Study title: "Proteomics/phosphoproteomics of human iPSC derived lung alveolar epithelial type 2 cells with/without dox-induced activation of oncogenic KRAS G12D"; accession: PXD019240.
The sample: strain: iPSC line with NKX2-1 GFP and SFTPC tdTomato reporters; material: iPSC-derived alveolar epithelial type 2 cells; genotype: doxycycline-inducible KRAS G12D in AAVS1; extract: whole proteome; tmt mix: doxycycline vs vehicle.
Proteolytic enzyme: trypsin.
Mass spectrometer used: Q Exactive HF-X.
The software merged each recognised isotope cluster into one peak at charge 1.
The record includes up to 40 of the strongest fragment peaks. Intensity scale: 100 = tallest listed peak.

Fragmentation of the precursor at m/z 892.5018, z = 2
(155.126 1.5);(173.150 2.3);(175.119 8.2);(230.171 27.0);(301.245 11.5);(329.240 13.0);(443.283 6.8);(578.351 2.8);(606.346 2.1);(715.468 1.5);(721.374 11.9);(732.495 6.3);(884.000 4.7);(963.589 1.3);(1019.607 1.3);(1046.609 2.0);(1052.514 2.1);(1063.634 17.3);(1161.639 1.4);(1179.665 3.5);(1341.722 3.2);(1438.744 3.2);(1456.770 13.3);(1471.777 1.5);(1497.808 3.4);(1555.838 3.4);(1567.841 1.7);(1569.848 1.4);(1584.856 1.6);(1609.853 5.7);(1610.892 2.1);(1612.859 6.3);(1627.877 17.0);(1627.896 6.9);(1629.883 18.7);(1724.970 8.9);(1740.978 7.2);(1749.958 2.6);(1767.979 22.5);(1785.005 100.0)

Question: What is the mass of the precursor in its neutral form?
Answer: 1782.989 Da, from (m/z − 1.00728) × 2.

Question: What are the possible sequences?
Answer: [TMT6plex]-VNYDTTESK[TMT6plex]LR
Conf.: firm
Competing matches: none in contention

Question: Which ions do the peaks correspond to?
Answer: 175.119 y1; 732.495 y4; 1063.634 y7; 1341.722 y9; 329.240 b1; 443.283 b2; 606.346 b3; 721.374 b4; 1052.514 b7; 715.468 y4-NH3; 1046.609 y7-NH3; 1161.639 y8-NH3; 1438.744 y10-NH3; 301.245 a1; 578.351 a3; 230.171 cleaved tag

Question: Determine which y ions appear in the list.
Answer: y1, y4, y7 and y9.